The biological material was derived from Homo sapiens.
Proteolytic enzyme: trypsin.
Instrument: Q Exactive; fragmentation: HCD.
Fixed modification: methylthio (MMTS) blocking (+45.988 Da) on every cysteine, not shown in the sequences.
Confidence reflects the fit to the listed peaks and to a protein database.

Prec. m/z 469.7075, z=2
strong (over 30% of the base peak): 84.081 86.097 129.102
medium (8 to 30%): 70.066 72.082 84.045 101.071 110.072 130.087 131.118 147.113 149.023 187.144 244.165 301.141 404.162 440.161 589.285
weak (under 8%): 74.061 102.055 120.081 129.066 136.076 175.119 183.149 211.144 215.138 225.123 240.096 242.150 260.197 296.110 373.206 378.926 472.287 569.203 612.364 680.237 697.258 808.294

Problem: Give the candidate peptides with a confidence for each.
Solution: IQQESGCK (confident)

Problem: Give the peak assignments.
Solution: immonium E-H2O at 84.045; immonium K-NH3 at 84.081; immonium L/I at 86.097; immonium Q at 101.071; immonium E at 102.055; y(1)-H2O at 129.102; y(1)-NH3 at 130.087; y(1) at 147.113; b(2)-NH3 at 225.123; b(2) at 242.150; y(2) at 296.110; y(7)-H2O^2+ at 404.162; y(4) at 440.161; y(5) at 569.203; y(6)-NH3 at 680.237; y(6) at 697.258; y(7)-NH3 at 808.294